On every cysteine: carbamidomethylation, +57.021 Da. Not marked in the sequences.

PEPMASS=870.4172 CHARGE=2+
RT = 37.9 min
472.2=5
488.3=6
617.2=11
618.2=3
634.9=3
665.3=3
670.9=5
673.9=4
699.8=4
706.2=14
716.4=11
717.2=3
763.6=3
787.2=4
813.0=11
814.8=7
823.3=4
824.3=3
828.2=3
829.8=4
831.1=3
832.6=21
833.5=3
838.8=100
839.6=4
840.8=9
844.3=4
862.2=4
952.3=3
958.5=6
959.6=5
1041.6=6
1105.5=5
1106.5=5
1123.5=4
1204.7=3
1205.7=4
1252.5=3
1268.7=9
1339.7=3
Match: DVDAAYM(+15.99)NKVELEAR - secure
Calculated monoisotopic mass: 1738.8196 Da | Intensity explained: 30% | Bond coverage: 8 of 14 | Species: Mus musculus | Measured neutral mass: 1738.820 Da | Order taken from the database: V2-D3, Y6-M7, N8-K9, L12-R15
Identified fragments:
472.2=5 b5
488.3=6 y4
617.2=11 b6-18 or y5
618.2=3 n/a
634.9=3 y10(2+)
665.3=3 n/a
670.9=5 n/a
673.9=4 n/a
699.8=4 n/a
706.2=14 y12(2+)
716.4=11 y6
717.2=3 y6 iso1
763.6=3 n/a
787.2=4 n/a
813.0=11 y14(2+)
814.8=7 n/a
823.3=4 n/a
824.3=3 n/a
828.2=3 n/a
829.8=4 n/a
831.1=3 n/a
832.6=21 n/a
833.5=3 n/a
838.8=100 n/a
839.6=4 n/a
840.8=9 n/a
844.3=4 n/a
862.2=4 n/a
952.3=3 n/a
958.5=6 y8
959.6=5 n/a
1041.6=6 n/a
1105.5=5 n/a
1106.5=5 b10-17
1123.5=4 b10
1204.7=3 n/a
1205.7=4 n/a
1252.5=3 b11
1268.7=9 y10
1339.7=3 y11

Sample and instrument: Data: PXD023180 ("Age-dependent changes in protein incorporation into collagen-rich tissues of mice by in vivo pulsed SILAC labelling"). The sample was prepared from Mus musculus. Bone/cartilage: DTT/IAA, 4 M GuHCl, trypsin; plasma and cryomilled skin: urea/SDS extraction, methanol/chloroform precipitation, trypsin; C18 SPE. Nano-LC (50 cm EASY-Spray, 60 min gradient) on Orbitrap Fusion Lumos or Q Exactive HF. Recorded for this sample: treatment: pulsed SILAC heavy lysine diet. The protease here was trypsin. MS/MS fragmentation: CID. Fragment tolerance: 0.5 m/z.